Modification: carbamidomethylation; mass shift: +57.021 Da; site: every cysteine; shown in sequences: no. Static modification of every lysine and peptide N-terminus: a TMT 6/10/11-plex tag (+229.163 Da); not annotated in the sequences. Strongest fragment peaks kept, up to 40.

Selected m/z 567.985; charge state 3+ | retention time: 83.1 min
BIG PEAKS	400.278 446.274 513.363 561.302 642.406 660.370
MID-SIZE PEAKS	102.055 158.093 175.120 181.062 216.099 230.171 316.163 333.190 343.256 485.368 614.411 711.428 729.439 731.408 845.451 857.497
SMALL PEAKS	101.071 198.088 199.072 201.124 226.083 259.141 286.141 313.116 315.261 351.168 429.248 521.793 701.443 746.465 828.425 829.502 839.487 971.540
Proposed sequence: IGLESQNAVDLGTR
P(correct): 0.99
PTMs: only the fixed ones; Calculated mass: 1700.9260 Da; Cleavages seen: 12 of 13; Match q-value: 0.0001; From protein: CoA-substrate-specific enzyme activase (Dhaf_2933, B8FYN3); Neutral mass: 1700.933 Da; Residues whose order the peaks leave open: G12-T13
Interpreted peaks:
ion	m/z
imm Q	101.071
imm E	102.055
y1-NH3+	158.093
y1+	175.120
internal SQ-H2O	198.088
internal SQ	216.099
whole tag	230.171
y2-NH3+	259.141
internal AVD	286.141
a1+	315.261
y3-NH3+	316.163
y3+	333.190
b1+	343.256
b2+	400.278
y4-NH3+	429.248
y4+	446.274
a3+	485.368
b3+	513.363
y5+	561.302
a4+	614.411
b4+	642.406
y6+	660.370
a5+	701.443
b5-H2O+	711.428
b5+	729.439
y7+	731.408
y8-NH3+	828.425
a6+	829.502
b6-H2O+	839.487
y8+	845.451
b6+	857.497
b7+	971.540

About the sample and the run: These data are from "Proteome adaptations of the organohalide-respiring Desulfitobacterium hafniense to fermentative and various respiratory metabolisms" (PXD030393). The sample was obtained from Desulfitobacterium hafniense DCB-2. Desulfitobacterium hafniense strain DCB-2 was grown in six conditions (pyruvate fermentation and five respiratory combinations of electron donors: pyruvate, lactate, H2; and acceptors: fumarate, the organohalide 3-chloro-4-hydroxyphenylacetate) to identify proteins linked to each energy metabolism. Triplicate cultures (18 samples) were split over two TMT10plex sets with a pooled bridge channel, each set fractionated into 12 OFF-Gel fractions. Protease used: trypsin. Instrument: Orbitrap Fusion Lumos, HCD.